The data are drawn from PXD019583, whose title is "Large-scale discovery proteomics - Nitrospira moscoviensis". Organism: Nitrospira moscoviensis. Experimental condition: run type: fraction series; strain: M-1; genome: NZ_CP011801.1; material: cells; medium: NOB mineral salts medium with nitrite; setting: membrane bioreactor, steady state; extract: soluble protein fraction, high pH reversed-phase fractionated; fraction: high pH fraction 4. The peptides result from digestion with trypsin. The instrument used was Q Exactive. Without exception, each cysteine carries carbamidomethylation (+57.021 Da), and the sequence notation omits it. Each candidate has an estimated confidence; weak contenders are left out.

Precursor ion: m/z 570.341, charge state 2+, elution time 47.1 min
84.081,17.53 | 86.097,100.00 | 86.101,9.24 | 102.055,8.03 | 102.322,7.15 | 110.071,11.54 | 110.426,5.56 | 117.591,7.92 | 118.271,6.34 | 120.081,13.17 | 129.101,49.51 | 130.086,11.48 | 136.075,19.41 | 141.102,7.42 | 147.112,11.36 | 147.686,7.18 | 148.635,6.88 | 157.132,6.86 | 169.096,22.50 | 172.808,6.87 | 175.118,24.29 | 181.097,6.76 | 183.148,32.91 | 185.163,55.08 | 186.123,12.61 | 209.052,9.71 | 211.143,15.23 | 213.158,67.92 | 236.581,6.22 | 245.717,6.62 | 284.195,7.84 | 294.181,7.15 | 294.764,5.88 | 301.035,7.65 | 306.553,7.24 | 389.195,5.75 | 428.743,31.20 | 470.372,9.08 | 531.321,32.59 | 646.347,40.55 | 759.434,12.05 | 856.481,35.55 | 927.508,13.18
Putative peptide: VLAPIDGTVVR
Conf.: near certain
Monoisotopic mass: 1138.6710 Da
Intensity explained: 61%
Protein: Putative Efflux transporter, membrane fusion protein (NITMOv2_4292, A0A0K2GIH5)
Protein's organism: Nitrospira moscoviensis
Precursor neutral mass: 1138.667 Da
Order not shown by the fragments: V1-L2, G7-V10
Annotated peaks: 86.097 is imm. L/I | 141.102 is internal-AP-CO | 169.096 is internal-AP | 175.118 is y1 | 183.148 is internal-PI-CO | 185.163 is a2 | 211.143 is internal-PI | 213.158 is b2 | 284.195 is b3 | 428.743 is y8²⁺ | 531.321 is y5 | 646.347 is y6 | 759.434 is y7 | 856.481 is y8